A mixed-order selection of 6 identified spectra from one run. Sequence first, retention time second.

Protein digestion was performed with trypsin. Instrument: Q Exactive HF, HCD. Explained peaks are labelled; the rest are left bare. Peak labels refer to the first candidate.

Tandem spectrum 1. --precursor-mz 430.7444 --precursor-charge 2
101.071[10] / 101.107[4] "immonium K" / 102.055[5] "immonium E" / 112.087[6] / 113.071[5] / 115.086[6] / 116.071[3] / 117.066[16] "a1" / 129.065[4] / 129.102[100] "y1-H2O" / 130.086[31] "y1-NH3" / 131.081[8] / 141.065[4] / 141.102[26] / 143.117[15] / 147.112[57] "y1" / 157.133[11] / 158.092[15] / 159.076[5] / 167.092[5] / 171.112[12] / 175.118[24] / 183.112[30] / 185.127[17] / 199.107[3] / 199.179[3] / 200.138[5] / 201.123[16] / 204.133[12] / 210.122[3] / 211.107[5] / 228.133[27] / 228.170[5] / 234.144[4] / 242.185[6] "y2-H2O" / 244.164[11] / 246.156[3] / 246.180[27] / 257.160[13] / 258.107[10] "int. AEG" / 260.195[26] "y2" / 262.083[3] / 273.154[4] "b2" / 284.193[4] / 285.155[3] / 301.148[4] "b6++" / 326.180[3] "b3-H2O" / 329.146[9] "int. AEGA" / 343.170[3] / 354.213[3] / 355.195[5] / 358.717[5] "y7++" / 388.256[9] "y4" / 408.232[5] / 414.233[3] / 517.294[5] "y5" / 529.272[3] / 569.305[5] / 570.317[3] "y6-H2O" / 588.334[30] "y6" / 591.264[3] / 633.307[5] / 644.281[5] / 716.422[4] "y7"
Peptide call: (cam)-SKAEGALK - fairly confident, 85%
RT (min): 6.1

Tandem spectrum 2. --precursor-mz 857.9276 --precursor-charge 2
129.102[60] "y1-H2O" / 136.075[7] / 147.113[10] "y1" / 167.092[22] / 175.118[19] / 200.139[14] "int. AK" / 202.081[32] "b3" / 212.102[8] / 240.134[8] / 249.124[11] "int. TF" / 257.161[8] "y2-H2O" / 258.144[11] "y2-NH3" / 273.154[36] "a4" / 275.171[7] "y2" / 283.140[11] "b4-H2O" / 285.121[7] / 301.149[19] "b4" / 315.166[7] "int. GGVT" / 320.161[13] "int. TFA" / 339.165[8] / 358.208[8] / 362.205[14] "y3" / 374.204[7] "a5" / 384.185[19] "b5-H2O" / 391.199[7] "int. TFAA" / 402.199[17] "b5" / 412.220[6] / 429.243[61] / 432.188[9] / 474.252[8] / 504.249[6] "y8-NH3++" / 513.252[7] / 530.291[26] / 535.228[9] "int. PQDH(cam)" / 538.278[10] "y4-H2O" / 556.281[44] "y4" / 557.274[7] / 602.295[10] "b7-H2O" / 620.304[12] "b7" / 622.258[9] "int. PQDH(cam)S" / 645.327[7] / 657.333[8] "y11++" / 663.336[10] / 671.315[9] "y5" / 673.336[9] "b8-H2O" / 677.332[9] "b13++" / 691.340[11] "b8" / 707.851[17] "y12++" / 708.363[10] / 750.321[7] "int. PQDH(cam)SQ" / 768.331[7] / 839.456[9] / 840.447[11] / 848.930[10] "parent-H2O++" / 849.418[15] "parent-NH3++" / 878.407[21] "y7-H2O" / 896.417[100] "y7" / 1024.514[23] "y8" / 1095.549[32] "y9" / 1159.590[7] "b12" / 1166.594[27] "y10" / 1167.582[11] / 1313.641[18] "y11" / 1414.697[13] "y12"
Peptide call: SGGVTFAAKPQDH(cam)SQK - fairly confident, 90%
RT (min): 9.1

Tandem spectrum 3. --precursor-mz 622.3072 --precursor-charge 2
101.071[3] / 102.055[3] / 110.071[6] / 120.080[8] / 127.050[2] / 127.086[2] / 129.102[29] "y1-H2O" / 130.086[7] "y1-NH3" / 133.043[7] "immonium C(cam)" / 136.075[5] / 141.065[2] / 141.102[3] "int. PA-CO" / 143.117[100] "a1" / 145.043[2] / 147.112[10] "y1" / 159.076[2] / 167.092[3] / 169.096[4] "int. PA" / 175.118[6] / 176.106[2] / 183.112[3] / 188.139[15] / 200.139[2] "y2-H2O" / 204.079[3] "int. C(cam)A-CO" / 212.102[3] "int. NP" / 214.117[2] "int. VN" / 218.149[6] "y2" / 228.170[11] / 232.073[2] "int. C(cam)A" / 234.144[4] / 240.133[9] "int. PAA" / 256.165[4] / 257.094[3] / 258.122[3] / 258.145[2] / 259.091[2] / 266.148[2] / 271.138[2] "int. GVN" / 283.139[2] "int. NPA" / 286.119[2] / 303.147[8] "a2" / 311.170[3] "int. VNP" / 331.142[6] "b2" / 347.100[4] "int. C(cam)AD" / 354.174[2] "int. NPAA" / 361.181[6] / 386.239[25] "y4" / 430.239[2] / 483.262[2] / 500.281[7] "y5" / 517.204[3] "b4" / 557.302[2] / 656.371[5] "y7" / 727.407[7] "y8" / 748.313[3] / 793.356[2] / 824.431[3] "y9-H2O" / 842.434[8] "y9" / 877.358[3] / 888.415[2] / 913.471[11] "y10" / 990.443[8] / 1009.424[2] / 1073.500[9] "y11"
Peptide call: (cam)-IC(cam)ADAGVNPAAK - fairly confident, 90%
RT (min): 11.6

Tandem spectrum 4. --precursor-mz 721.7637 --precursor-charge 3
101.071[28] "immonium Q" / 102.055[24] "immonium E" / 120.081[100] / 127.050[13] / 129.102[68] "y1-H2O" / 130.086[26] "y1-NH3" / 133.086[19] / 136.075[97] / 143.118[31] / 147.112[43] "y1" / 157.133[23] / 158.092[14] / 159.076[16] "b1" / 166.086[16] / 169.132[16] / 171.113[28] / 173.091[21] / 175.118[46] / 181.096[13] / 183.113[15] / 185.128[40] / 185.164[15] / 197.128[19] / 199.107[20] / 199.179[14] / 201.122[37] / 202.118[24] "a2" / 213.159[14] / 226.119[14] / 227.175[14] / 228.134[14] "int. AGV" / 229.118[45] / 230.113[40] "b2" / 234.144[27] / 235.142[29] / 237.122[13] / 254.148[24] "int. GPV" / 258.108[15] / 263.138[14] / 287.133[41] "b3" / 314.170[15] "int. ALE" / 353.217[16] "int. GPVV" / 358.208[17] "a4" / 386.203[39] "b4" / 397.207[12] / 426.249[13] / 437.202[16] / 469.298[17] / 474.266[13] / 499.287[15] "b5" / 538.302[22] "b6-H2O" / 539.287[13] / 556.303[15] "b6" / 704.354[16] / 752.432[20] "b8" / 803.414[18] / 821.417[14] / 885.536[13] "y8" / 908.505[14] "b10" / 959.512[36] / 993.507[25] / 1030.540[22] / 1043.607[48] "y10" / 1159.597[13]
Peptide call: (cam)-TAGVLGPVVGVIGTLQALEAIK - fairly confident, 90%
RT (min): 29.3

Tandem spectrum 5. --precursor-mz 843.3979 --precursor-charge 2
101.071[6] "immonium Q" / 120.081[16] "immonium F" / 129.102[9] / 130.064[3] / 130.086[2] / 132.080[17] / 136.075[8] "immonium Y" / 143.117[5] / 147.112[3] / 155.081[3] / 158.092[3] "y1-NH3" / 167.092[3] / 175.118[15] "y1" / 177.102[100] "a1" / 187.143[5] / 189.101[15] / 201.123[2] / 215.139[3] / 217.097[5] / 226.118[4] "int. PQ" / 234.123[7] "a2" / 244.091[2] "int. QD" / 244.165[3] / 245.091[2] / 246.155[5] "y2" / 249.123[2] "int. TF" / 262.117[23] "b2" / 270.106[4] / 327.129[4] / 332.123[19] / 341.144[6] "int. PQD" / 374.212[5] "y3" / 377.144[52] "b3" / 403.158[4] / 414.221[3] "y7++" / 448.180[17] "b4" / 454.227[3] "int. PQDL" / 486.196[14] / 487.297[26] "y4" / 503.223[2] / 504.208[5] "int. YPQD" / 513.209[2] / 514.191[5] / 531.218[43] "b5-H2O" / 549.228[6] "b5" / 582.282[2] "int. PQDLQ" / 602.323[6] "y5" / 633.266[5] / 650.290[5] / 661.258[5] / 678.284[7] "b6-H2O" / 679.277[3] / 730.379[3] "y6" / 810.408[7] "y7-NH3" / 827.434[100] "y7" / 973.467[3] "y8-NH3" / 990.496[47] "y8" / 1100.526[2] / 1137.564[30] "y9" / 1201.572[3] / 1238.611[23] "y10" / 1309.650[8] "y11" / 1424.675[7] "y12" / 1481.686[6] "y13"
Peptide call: (cam)-FGDATFYPQDLQAR - fairly confident, 90%
RT (min): 19.2

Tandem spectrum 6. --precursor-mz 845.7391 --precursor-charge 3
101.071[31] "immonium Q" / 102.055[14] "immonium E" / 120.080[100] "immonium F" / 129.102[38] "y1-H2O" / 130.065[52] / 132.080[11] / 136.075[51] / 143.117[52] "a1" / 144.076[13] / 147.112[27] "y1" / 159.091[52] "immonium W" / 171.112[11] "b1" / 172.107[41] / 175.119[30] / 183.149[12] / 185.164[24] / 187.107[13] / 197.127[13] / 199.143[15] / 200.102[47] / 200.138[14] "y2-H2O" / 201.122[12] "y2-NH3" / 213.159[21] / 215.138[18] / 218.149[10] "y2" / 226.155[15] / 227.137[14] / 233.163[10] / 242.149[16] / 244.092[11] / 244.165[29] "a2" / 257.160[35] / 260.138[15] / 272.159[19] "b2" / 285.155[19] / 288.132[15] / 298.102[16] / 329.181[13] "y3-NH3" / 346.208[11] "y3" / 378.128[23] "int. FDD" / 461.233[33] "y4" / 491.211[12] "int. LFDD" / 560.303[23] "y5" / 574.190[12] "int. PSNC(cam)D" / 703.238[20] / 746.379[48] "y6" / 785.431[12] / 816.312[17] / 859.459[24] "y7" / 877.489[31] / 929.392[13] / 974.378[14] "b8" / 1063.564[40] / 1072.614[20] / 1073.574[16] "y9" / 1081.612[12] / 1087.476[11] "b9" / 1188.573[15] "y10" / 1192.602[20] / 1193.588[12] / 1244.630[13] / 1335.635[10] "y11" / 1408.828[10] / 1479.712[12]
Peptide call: (cam)-LTPSNC(cam)DELLFDDVIWVDQAK - fairly confident, 85%
RT (min): 26.6